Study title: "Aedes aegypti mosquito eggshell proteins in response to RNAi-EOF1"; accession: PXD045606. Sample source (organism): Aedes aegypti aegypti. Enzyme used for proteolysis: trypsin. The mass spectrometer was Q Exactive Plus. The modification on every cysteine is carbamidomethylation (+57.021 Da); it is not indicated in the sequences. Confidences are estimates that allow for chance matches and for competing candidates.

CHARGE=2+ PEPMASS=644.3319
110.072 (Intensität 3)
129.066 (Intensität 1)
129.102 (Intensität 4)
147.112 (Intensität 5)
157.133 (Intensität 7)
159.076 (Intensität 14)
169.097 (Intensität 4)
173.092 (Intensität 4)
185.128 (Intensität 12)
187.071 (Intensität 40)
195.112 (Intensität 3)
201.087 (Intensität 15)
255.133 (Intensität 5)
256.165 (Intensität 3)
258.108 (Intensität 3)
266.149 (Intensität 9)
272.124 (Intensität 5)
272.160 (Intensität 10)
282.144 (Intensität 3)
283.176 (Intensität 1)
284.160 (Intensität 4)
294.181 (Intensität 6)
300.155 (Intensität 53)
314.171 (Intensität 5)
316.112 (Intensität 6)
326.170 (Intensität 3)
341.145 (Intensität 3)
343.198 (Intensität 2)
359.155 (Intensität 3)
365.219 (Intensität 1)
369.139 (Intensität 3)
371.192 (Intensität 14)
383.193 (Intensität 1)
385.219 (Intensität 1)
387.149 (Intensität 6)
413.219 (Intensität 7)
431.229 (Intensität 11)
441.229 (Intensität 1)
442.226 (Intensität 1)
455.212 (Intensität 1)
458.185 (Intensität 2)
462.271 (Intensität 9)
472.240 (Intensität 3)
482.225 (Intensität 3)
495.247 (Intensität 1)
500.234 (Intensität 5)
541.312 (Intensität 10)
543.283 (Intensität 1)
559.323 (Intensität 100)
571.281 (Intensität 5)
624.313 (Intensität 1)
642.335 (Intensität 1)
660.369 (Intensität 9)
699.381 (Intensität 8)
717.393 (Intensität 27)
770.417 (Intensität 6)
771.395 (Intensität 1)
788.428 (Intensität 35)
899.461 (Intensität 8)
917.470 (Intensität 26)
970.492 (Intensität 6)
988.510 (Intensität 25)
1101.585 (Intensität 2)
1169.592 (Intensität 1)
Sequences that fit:
  DALAEAGTPPAFK | near certain
Formula: C58H90N14O19 | Calculated mass: 1286.6507 Da | Error: -1.1 ppm | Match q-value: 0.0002 | Neutral mass: 1286.649 Da
Marked peaks:
129.066	internal AG
129.102	y1-H2O
147.112	y1
157.133	internal AL-CO
159.076	a2
169.097	internal PA
173.092	internal AE-CO
185.128	internal AL
187.071	b2
195.112	internal PP
201.087	internal AE
256.165	internal ALA
258.108	internal EAG
266.149	internal PPA
272.124	internal AEA
272.160	a3
282.144	b3-H2O
294.181	y2
300.155	b3
314.171	internal LAE
343.198	a4
359.155	internal EAGT
365.219	y3
371.192	b4
413.219	internal PPAF
462.271	y4
472.240	a5
482.225	b5-H2O
500.234	b5
559.323	y5
660.369	y6
699.381	y7-H2O
717.393	y7
770.417	y8-H2O
771.395	y8-NH3
788.428	y8
899.461	y9-H2O
917.470	y9
970.492	y10-H2O
988.510	y10
1101.585	y11